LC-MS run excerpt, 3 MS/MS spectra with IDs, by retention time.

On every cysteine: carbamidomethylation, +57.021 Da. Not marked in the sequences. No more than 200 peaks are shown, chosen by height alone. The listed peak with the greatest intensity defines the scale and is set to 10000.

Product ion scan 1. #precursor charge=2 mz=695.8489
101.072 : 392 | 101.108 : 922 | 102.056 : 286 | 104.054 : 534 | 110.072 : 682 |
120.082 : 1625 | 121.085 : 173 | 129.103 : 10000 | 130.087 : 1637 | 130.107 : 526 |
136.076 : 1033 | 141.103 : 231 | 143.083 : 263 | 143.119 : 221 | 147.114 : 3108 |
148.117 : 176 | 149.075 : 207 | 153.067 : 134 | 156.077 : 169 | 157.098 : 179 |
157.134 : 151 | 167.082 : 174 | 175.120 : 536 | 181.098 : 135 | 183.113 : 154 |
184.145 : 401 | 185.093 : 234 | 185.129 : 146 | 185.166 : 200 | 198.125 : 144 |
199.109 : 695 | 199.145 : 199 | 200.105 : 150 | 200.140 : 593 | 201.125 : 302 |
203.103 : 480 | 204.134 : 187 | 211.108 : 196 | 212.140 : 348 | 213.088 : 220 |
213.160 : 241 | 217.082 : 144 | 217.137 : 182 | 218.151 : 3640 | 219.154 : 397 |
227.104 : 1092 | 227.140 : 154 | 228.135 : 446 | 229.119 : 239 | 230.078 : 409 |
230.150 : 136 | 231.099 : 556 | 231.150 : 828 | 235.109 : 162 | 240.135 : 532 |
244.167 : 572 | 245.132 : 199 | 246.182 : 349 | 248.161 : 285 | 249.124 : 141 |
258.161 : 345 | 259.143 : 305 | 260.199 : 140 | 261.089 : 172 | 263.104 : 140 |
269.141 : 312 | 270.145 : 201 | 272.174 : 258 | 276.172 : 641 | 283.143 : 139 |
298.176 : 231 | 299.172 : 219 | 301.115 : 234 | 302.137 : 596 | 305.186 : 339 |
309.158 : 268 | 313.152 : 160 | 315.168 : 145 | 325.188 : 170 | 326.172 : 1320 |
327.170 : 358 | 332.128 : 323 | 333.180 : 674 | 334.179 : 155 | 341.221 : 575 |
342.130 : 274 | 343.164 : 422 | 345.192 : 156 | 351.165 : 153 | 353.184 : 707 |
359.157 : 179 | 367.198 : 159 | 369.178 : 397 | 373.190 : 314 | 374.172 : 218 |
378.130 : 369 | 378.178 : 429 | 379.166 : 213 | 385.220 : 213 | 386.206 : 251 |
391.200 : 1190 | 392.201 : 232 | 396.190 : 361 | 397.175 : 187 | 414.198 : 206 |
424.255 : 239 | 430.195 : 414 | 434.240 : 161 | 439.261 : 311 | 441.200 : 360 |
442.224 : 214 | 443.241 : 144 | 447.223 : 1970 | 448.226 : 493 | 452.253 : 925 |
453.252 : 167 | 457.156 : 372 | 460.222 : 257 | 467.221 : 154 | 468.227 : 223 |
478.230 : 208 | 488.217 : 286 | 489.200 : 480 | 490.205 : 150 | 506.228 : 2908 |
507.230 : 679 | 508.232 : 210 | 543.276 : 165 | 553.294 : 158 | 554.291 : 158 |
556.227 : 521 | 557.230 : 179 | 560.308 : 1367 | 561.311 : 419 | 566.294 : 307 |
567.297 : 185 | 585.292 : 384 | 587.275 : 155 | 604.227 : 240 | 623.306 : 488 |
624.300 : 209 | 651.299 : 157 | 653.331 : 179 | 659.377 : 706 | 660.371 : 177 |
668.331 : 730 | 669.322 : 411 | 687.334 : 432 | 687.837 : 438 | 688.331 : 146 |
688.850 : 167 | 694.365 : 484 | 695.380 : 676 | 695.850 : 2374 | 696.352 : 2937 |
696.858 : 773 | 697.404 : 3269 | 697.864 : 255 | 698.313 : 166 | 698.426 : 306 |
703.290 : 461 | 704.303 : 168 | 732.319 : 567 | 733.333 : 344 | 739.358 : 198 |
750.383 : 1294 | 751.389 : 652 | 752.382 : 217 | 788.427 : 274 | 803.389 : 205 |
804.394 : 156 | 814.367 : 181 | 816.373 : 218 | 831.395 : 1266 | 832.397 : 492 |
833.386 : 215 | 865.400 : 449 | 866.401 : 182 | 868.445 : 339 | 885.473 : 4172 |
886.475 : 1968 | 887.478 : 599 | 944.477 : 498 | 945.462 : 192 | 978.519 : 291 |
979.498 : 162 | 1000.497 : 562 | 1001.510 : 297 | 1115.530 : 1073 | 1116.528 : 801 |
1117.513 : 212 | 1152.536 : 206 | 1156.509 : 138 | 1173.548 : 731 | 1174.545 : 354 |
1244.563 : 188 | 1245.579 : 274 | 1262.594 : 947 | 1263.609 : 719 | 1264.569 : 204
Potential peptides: {"KFDDPEVINDAK": "confident, 99%"}
Taxon: Candida albicans | Precursor neutral mass: 1389.683 Da | Residues the ladder does not order: none
Matched peaks:
mz,ion
147.114,y1
218.151,y2
333.180,y3
447.223,y4
560.308,y5
659.377,y6
788.427,y7
885.473,y8
443.241,y8^2
1000.497,y9
1115.530,y10
1262.594,y11
276.172,b2
391.200,b3
506.228,b4
732.319,b6
831.395,b7
944.477,b8
1173.548,b10
587.275,b10^2
129.103,y1-18
130.087,y1-17
200.140,y2-18
201.125,y2-17
315.168,y3-18
430.195,y4-17
543.276,y5-17
868.445,y8-17
1245.579,y11-17
258.161,b2-18
259.143,b2-17
373.190,b3-18
374.172,b3-17
488.217,b4-18
489.200,b4-17
814.367,b7-17
101.108,a1
478.230,a4
687.334,precursor-17^2
695.850,precursor^2
185.093,DP-28 internal
185.166,VI-28 internal
199.109,PE-28 internal
211.108,EV-18 internal
213.088,DP internal
213.160,VI internal
227.104,PE internal
228.135,IN internal
229.119,EV internal
230.078,ND internal
235.109,FD-28 internal
263.104,FD internal
301.115,NDA internal
326.172,PEV internal
342.130,DPE internal
343.164,IND internal
378.130,FDD internal
414.198,INDA internal
439.261,PEVI internal
441.200,DPEV internal
457.156,DDPE internal
668.331,PEVIND internal
102.056,immonium E
120.082,immonium F
121.085,immonium F iso1
130.107,y1-18 iso1
148.117,y1 iso1
219.154,y2 iso1
392.201,b3 iso1
448.226,y4 iso1
490.205,b4-17 iso1
507.230,b4 iso1
508.232,b4 iso2
561.311,y5 iso1
687.837,precursor-17^2 iso1
696.352,precursor^2 iso1
696.858,precursor^2 iso2
832.397,b7 iso1
886.475,y8 iso1
887.478,y8 iso2
1001.510,y9 iso1
1116.528,y10 iso1
1174.545,b10 iso1

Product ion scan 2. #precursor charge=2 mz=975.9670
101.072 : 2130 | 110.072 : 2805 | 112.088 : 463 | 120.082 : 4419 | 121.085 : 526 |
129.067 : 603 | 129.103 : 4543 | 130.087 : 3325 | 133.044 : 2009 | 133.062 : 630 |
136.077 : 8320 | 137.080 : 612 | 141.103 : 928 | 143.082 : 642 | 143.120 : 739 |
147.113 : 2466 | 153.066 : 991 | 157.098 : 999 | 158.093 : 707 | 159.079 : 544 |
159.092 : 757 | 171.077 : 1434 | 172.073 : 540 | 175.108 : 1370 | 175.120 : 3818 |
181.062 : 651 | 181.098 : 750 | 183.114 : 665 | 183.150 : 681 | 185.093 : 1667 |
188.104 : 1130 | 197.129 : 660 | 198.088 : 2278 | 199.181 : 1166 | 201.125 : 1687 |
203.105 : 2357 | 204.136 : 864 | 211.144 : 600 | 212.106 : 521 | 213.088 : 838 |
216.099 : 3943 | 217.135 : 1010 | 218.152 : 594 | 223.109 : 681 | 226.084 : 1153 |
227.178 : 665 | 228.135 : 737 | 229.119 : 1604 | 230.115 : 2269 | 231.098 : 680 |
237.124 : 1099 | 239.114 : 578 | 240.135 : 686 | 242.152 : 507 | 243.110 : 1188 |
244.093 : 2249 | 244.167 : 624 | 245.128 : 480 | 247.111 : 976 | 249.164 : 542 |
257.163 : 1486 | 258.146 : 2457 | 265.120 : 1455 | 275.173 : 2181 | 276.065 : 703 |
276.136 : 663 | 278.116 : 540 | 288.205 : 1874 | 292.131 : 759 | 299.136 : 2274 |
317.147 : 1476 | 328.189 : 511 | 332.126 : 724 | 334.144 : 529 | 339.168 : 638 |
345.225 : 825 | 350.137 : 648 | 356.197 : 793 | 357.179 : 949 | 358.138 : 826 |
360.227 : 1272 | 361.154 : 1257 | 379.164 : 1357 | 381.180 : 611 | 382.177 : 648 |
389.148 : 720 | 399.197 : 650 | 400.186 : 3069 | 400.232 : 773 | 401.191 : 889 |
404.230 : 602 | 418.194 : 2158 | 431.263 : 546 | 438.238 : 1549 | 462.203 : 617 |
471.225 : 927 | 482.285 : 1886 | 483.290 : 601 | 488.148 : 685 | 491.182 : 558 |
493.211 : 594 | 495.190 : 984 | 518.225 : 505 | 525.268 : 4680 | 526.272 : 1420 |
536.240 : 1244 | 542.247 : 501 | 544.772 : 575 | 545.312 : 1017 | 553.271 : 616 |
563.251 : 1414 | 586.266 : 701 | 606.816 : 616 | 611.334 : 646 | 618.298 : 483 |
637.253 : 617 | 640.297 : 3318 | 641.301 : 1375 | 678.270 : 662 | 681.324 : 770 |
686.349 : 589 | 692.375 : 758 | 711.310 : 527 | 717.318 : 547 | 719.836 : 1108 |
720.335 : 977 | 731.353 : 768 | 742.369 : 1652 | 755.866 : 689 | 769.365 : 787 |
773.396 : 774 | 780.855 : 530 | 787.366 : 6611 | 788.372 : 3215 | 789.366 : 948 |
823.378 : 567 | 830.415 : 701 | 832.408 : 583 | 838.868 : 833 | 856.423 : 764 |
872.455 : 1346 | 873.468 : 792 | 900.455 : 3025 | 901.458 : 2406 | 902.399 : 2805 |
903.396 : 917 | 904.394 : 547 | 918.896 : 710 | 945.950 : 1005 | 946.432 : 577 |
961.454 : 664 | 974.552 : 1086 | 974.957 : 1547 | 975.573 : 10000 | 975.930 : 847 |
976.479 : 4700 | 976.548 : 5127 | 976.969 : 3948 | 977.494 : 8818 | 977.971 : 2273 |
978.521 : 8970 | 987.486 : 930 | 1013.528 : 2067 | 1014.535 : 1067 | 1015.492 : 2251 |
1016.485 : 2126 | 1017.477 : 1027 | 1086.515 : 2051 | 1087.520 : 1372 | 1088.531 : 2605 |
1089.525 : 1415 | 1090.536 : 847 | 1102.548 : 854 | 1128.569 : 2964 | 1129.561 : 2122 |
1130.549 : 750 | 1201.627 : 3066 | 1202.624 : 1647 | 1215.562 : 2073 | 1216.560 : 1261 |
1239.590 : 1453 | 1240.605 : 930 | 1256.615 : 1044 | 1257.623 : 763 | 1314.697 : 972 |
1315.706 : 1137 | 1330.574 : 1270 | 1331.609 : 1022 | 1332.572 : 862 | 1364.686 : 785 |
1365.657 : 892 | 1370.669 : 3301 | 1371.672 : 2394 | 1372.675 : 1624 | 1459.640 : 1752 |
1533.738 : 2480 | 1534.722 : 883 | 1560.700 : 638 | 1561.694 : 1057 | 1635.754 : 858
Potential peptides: {"TTNTYNQDLIFDSYQK": "confident, 99%"}
Taxon: Candida albicans | Precursor neutral mass: 1949.919 Da | Residues the ladder does not order: none
Matched peaks:
mz,ion
147.113,y1
275.173,y2
438.238,y3
525.268,y4
640.297,y5
787.366,y6
900.455,y7
1013.528,y8
1128.569,y9
1256.615,y10
1370.669,y11
1533.738,y12
203.105,b2
317.147,b3
418.194,b4
823.378,b7
129.103,y1-18
130.087,y1-17
257.163,y2-18
258.146,y2-17
769.365,y6-18
1239.590,y10-17
185.093,b2-18
299.136,b3-18
400.186,b4-18
563.251,b5-18
678.270,b6-17
175.108,a2
332.126,FDS-18 internal
350.137,FDS internal
357.179,QDL internal
358.138,NQD internal
361.154,NTY-18 internal
379.164,NTY internal
471.225,NQDL internal
493.211,NTYN internal
101.072,immonium Q
120.082,immonium F
136.077,immonium Y
121.085,immonium F iso1
137.080,immonium Y iso1
401.191,b4-18 iso1
526.272,y4 iso1
641.301,y5 iso1
788.372,y6 iso1
901.458,y7 iso1
1014.535,y8 iso1
1257.623,y10 iso1
1371.672,y11 iso1
1372.675,y11 iso2

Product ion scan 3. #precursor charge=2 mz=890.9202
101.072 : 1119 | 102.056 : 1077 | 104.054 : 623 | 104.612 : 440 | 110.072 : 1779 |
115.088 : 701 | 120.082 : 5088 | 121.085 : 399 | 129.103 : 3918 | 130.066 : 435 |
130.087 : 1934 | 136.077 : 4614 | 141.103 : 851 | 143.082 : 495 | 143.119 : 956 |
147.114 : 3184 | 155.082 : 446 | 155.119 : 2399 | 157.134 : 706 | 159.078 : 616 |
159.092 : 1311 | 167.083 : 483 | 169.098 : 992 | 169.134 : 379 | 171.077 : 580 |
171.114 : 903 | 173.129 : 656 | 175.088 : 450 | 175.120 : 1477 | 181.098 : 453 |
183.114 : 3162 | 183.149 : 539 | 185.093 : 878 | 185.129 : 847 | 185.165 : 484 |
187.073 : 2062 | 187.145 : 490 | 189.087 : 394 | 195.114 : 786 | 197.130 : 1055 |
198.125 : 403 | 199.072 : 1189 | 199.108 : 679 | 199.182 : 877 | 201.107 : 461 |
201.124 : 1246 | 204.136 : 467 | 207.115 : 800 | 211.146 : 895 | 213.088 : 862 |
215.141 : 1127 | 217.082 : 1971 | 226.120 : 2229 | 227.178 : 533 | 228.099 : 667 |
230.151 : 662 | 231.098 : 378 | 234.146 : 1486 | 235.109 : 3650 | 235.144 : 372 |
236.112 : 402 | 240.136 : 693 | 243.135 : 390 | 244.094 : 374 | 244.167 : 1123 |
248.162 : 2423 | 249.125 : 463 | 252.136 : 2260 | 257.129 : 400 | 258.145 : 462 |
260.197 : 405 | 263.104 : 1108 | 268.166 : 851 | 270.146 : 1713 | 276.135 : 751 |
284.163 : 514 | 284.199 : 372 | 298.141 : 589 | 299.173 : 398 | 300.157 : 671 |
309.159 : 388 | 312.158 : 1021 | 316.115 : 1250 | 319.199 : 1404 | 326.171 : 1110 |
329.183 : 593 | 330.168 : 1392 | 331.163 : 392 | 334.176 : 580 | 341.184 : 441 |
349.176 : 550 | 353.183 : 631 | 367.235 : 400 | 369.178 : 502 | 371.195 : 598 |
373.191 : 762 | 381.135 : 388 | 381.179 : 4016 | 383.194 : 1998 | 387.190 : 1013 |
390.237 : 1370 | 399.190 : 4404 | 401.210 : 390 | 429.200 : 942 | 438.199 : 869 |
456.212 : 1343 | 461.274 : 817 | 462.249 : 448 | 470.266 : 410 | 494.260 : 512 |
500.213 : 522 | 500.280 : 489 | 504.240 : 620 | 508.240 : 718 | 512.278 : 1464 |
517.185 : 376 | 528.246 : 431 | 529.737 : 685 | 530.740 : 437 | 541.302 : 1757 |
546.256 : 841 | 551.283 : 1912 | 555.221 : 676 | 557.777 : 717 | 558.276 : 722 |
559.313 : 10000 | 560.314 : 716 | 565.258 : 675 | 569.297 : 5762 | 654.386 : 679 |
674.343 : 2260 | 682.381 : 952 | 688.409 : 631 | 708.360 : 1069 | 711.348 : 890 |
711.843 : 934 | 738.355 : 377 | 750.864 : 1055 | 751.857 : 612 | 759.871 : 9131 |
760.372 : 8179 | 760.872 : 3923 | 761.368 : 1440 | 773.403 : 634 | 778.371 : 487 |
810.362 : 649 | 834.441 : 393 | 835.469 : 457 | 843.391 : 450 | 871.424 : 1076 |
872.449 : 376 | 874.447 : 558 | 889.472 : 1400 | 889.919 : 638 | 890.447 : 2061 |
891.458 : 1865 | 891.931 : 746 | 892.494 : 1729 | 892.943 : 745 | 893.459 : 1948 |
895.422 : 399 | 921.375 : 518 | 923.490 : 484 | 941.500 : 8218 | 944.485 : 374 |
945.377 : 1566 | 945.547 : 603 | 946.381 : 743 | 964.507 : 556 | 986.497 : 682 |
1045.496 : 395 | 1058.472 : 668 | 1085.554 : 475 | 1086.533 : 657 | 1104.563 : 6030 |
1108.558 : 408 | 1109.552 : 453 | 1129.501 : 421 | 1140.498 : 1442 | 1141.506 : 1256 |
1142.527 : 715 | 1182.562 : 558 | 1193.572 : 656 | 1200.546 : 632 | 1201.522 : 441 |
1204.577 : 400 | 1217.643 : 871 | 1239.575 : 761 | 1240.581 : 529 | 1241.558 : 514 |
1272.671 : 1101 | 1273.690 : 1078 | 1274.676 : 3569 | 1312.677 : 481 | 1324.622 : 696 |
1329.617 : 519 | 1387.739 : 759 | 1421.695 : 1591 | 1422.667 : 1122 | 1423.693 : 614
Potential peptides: {"DFPPMNDEFNLAAATK": "confident, 99%"}
Taxon: Candida albicans | Precursor neutral mass: 1779.826 Da | Residues the ladder does not order: D1-F2, M5-D7, N10-L11
Matched peaks:
mz,ion
147.114,y1
248.162,y2
319.199,y3
390.237,y4
461.274,y5
688.409,y7
835.469,y8
964.507,y9
1324.622,y12
711.348,y13^2
759.871,y14^2
263.104,b2
129.103,y1-18
130.087,y1-17
230.151,y2-18
750.864,y14-18^2
235.109,a2
299.173,NLA internal
102.056,immonium E
104.054,immonium M
120.082,immonium F
121.085,immonium F iso1
236.112,a2 iso1
760.372,y14^2 iso1
760.872,y14^2 iso2
761.368,y14^2 iso3

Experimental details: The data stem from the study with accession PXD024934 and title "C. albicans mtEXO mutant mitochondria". The material is from Candida albicans. Sample details: material: isolated mitochondria; extract: FASP trypsin digest. The protease used was trypsin. Instrument: LTQ Orbitrap Elite (fragmentation by HCD).